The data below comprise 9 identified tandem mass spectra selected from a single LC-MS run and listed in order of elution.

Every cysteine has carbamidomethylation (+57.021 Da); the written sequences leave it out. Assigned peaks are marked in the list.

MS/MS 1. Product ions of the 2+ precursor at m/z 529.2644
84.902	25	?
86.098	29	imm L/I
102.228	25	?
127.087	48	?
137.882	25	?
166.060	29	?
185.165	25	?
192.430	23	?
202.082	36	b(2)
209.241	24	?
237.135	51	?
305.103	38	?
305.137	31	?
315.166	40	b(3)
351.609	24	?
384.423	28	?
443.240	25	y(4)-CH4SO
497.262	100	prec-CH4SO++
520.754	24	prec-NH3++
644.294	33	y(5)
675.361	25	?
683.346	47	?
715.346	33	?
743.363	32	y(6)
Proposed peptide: NSIVHQGM[Oxidation]R (0.90)

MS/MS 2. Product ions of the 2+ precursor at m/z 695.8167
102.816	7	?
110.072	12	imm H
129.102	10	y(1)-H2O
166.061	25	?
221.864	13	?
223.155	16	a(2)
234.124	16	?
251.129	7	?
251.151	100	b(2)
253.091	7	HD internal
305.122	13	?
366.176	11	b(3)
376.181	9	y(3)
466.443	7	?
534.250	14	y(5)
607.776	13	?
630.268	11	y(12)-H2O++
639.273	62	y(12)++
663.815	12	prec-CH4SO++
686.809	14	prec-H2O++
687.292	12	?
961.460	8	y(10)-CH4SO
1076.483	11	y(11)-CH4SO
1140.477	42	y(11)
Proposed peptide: LHDSM[Oxidation]SGLGTNDK (0.90)

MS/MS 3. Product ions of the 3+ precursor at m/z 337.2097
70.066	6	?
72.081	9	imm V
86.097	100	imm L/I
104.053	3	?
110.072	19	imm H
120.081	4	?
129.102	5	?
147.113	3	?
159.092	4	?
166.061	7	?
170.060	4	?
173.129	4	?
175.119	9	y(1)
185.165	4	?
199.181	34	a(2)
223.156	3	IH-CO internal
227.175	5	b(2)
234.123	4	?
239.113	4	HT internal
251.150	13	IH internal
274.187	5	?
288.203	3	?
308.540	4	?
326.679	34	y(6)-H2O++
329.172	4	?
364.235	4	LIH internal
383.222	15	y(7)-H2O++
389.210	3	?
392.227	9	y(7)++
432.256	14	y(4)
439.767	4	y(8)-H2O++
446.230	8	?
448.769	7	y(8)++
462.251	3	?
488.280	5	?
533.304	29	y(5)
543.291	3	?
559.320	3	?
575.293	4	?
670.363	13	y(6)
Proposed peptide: LLIHTGVTR (0.99)

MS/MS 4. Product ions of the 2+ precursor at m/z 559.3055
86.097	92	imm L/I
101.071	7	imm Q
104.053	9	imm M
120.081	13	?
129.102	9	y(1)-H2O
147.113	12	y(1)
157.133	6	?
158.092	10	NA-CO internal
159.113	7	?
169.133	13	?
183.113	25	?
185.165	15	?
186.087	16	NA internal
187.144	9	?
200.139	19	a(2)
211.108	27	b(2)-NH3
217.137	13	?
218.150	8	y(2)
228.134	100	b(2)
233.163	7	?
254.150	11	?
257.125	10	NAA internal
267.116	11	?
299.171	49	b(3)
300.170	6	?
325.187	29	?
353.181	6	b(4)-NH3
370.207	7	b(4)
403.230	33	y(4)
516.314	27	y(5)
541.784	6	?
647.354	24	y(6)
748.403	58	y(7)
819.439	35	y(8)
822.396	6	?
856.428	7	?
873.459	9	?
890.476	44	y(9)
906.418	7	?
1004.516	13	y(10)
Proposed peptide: LNAATMLGQAK (0.99)

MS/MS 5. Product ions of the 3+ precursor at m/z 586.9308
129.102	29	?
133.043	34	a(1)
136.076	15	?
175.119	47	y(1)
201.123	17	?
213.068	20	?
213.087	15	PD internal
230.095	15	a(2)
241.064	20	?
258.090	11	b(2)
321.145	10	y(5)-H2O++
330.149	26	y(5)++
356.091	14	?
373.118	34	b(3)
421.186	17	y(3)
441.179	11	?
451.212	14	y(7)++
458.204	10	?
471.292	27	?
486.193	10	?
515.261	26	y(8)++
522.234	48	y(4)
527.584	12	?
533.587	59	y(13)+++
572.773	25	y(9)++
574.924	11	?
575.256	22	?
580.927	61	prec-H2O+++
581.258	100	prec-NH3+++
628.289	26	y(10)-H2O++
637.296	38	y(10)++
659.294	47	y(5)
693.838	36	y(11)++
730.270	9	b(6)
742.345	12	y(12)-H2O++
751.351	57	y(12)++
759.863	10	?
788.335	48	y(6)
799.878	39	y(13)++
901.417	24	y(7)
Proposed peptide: CPDIEDKIEHTMDR (0.99)

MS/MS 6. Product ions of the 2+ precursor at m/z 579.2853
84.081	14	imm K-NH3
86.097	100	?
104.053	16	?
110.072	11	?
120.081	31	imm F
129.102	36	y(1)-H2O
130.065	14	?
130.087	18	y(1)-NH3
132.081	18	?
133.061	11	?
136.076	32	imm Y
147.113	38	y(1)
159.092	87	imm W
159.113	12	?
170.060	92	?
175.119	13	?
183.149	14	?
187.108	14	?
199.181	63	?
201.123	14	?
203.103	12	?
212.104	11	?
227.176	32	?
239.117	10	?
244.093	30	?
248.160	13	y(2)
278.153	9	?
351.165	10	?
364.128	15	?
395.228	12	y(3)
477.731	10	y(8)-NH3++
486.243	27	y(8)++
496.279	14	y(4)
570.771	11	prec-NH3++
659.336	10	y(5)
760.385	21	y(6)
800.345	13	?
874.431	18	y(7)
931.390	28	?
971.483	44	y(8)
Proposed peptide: WPNTYTFTK (0.99)

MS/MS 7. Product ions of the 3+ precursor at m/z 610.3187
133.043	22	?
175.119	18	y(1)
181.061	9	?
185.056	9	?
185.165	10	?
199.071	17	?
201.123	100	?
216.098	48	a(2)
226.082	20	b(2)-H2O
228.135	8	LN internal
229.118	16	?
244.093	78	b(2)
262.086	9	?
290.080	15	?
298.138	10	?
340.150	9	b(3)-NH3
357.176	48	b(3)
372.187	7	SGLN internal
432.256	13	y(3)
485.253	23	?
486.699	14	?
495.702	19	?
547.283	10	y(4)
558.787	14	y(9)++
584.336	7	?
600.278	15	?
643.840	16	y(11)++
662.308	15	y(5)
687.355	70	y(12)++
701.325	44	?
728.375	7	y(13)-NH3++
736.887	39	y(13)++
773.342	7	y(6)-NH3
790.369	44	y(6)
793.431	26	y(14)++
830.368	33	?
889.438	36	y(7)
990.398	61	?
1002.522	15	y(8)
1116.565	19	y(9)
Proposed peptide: NELVSGLNLVQDDKER (0.99)
Likely interfering peptide: DICETDYFR [z=2] - 229.118 [b(2)], 485.253 [y(3)], 600.278 [y(4)], 701.325 [y(5)], 830.368 [y(6)], 990.398 [y(7)]

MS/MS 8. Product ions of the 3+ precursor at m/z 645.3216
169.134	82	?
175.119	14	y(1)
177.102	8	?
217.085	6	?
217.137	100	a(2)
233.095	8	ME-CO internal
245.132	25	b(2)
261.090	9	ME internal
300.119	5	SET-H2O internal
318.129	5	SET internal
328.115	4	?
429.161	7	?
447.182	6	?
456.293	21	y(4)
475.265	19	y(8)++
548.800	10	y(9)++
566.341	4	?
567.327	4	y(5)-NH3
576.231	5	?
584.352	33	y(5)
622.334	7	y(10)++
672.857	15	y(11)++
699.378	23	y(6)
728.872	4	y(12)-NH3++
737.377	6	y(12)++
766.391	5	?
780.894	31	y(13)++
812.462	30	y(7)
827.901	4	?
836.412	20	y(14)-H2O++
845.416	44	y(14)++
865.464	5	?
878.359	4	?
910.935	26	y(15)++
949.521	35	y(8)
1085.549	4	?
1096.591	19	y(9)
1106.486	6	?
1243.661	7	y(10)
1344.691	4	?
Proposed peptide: IMESETFFHLDQPAIR (0.99)

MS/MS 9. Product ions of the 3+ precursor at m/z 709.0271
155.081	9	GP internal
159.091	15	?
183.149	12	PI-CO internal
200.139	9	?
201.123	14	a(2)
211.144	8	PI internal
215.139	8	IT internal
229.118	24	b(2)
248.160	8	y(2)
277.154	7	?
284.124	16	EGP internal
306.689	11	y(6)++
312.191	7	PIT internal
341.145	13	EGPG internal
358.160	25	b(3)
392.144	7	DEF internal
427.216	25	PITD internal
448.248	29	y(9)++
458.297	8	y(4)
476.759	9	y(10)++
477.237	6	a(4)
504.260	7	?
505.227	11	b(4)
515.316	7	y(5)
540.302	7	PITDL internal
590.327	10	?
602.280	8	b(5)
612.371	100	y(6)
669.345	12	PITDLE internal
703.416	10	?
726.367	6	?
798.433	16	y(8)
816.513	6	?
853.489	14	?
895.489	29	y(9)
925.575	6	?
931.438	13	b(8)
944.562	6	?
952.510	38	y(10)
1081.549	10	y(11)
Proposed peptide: IDEFPITDLEGPGEPGPLTK (0.99)

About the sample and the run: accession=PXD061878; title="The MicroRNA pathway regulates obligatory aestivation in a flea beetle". The sample comes from Psylliodes chrysocephalus. Recorded for this sample: material: whole body, adult females (pool of 4). The enzyme used for digestion was trypsin. Measured on Q Exactive (HCD).